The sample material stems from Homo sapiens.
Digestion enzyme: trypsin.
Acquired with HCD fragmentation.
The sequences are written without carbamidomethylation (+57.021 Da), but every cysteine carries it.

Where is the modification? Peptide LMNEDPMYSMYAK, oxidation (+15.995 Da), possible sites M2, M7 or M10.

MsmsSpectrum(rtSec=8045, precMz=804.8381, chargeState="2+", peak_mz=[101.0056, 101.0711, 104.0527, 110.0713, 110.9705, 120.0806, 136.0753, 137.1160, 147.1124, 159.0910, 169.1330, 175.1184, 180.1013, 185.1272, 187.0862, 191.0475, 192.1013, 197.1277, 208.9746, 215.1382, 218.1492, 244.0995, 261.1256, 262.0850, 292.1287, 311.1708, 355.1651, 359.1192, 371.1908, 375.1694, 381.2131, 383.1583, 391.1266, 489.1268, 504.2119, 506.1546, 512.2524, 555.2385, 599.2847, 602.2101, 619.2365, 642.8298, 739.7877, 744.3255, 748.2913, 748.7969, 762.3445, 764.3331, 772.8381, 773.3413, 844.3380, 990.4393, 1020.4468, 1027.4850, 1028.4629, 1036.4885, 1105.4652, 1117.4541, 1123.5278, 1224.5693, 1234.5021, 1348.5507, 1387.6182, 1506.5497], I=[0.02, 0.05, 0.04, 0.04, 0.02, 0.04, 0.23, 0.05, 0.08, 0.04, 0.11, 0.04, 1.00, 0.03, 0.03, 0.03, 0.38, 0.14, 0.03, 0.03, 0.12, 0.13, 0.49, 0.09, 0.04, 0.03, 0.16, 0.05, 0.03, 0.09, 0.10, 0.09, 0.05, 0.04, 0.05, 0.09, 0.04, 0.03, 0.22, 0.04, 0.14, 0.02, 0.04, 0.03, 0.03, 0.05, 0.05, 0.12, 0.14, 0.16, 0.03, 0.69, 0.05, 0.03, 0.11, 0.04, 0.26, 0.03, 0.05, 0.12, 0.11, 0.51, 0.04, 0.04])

The site of modification is M2; the peptide is LM[Oxidation]NEDPMYSMYAK. With the modification on M2 there is a fit to b(2) at 261.1256, y(8) at 990.4393 and y(11) at 1348.5507; with it on M7 there is not. b(2) at 261.1256, y(8) at 990.4393 and y(11) at 1348.5507 can be matched with the modification on M2, but not with it on M10.

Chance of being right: 99%
What each peak is: 104.05 -> Imm-M, 136.08 -> Imm-Y, 147.11 -> y(1), 197.13 -> b(2)-CH4SO, 218.15 -> y(2), 261.13 -> b(2), 262.09 -> internal-M[Oxidation]N, 311.17 -> b(3)-CH4SO, 359.12 -> internal-NED, 375.17 -> b(3), 381.21 -> y(3), 391.13 -> internal-M[Oxidation]NE, 504.21 -> b(4), 506.15 -> internal-M[Oxidation]NED, 512.25 -> y(4), 555.24 -> b(5)-CH4SO, 599.28 -> y(5), 602.21 -> b(5)-NH3, 619.24 -> b(5), 739.79 -> y(12)-NH3 2+, 748.29 -> y(12) 2+, 748.80 -> y(12) 2+ 13C, 762.34 -> y(6), 772.84 -> precursor-CH4SO 2+, 773.34 -> precursor-CH4SO 2+ 13C, 990.44 -> y(8), 1105.47 -> y(9), 1234.50 -> y(10), 1348.55 -> y(11)